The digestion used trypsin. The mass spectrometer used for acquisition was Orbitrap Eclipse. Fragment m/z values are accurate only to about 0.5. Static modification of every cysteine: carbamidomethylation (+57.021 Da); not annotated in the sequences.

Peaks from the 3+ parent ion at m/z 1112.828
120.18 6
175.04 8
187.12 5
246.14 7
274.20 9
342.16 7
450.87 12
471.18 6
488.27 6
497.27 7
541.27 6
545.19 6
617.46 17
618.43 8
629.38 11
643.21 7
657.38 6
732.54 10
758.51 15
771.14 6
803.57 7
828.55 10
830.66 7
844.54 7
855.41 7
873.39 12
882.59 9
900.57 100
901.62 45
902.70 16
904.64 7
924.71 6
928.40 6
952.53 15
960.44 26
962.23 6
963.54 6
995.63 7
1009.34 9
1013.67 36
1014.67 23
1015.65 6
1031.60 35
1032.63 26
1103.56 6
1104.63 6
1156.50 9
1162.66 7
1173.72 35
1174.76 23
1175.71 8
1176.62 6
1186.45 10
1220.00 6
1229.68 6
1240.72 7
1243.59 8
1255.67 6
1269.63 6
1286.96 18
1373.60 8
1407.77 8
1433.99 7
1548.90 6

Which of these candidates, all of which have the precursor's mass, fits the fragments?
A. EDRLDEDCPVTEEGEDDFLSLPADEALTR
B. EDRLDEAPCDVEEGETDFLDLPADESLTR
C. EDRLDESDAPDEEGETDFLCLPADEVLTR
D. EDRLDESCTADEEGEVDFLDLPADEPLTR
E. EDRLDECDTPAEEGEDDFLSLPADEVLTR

Which one? C, EDRLDESDAPDEEGETDFLCLPADEVLTR. b and y ions matched: 7 for A, 4 for B, 21 for C, 4 for D and 12 for E.

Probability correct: 99%
What each peak is: y8 = 900.57, y8 M+1 = 901.62, y9 = 1013.67, y10 = 1173.72, b9 = 1031.60, b9 M+1 = 1032.63, b8 = 960.44, y9 M+1 = 1014.67, y10 M+1 = 1174.76, y11 = 1286.96, y5 = 617.46, b17++ = 952.53, b6 = 758.51, y8++ = 450.87, b5 = 629.38, y6 = 732.54, b7-NH3 = 828.55, y8-H2O = 882.59, y1 = 175.04, y5 M+1 = 618.43, b11 = 1243.59, y12 = 1433.99, y9-H2O = 995.63, b15++ = 844.54, b4-NH3 = 497.27, b20++ = 1162.66, y7 = 803.57, Imm-F = 120.18, y13 = 1548.90, y4 = 488.27